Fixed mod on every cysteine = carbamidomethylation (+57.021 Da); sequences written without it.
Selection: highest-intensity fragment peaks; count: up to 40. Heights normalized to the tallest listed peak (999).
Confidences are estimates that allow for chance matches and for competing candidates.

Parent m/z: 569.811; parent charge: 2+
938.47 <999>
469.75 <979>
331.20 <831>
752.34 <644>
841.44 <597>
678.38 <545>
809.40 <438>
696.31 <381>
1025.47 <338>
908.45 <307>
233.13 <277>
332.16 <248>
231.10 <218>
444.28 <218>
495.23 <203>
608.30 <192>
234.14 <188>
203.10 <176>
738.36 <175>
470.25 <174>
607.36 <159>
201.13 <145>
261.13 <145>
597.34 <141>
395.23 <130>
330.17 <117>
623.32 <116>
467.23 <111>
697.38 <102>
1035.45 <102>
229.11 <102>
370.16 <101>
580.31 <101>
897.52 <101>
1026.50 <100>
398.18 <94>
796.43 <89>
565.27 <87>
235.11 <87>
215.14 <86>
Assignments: 234.14 is y2 +SK, 331.20 is y3 +P, 444.28 is y4 +I, 607.36 is y5 +Y, 678.38 is y6 +A, 841.44 is y7 +Y, 469.75 is y8++ +P, 332.16 is internal-PYA, 495.23 is internal-PYAY, 608.30 is internal-PYAYI
Peptide call: SLPYAYIPSK
Confidence: 0.99
Elemental formula: C55H83N11O15; Bonds covered: 7 of 9; Precursor neutral mass: 1137.607 Da; Residues whose order the peaks leave open: S1-L2, S9-K10

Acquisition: Sampled organism(s): Oncorhynchus mykiss. Recorded for this sample: material: posterior intestinal mucosa; treatment: Yersinia ruckeri biotype 2 (A7959-11) bath exposure; time: 3 days post exposure; extract: FASP tryptic digest. Enzyme used for proteolysis: trypsin. Data were collected on TripleTOF 5600.